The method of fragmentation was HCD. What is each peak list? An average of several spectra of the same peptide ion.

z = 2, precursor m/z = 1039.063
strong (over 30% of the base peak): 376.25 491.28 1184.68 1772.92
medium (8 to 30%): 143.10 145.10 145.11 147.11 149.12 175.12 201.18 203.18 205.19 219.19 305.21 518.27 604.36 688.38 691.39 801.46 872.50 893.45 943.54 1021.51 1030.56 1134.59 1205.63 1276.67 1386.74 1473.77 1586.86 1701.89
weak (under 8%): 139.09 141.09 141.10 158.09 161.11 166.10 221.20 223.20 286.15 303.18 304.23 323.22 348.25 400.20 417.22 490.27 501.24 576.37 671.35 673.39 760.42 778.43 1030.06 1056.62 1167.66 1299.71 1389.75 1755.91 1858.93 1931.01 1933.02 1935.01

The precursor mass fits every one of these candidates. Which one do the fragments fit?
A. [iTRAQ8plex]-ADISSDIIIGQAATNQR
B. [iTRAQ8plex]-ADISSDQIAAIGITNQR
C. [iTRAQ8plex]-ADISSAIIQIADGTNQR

B, peptide [iTRAQ8plex]-ADISSDQIAAIGITNQR. The number of matched b and y ions is 16 for A, 26 for B and 14 for C.

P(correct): 0.99
Marked peaks:
- 491.28: b_2
- 376.25: b_1
- 1184.68: y_11
- 1586.86: y_15
- 1473.77: y_14
- 688.38: y_6
- 893.45: b_6
- 943.54: y_9
- 604.36: b_3
- 175.12: y_1
- 1701.89: y_16
- 1021.51: b_7
- 872.50: y_8
- 305.21: cleaved tag
- 801.46: y_7
- 518.27: y_4
- 1386.74: y_13
- 1276.67: b_10
- 1134.59: b_8
- 1205.63: b_9
- 1030.56: precursor-NH3^2
- 691.39: b_4
- 1056.62: y_10
- 1299.71: y_12
- 400.20: y_3-NH3
- 1030.06: precursor-H2O^2
- 1389.75: b_11
- 286.15: y_2-NH3
- 1167.66: y_11-NH3
- 417.22: y_3
- 576.37: a_3
- 303.18: y_2
- 348.25: a_1
- 501.24: y_4-NH3
- 673.39: b_4-H2O
- 671.35: y_6-NH3
- 158.09: y_1-NH3
- 778.43: b_5
- 760.42: b_5-H2O